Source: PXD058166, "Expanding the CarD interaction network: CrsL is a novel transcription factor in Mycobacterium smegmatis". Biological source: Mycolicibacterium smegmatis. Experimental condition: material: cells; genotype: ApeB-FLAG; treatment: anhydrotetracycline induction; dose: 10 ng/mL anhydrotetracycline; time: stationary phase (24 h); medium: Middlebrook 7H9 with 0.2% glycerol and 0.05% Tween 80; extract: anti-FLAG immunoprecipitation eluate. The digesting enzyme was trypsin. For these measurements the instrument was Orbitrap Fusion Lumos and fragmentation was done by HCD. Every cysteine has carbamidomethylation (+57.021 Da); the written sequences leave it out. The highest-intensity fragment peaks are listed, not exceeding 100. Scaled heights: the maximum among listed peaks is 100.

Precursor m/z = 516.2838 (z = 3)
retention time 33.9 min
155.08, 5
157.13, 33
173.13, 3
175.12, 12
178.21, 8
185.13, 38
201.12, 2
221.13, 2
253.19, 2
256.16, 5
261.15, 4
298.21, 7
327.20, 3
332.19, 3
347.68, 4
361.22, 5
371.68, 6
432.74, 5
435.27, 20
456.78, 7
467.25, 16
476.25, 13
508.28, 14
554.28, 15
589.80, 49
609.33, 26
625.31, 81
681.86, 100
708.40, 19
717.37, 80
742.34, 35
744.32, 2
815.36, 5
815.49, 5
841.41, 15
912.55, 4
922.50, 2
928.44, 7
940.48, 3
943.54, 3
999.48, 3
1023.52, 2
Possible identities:
1. IALAAGQSREDFLR - secure, 99%
PTMs: none; Molecular formula: C67H111N21O21; Calculated mass: 1545.8263 Da; Bond coverage: 7 of 13; From protein: Probable M18 family aminopeptidase 2 (apeB, I7FLC6); Location: 278-291; Organism: Mycolicibacterium smegmatis
Matched peaks: 157.13 -> a2; 175.12 -> y1; 185.13 -> b2; 256.16 -> internal ALA; 298.21 -> b3; 327.20 -> internal ALAA; 435.27 -> y3; 554.28 -> y9++; 589.80 -> y10++; 625.31 -> y11++; 681.86 -> y12++; 717.37 -> y13++
Likely also present: LSREHAVASPVPGLTVIAGGK [z=4] - 201.12 -> b2; 261.15 -> y3; 332.19 -> y4; 815.49 -> y9; 912.55 -> y10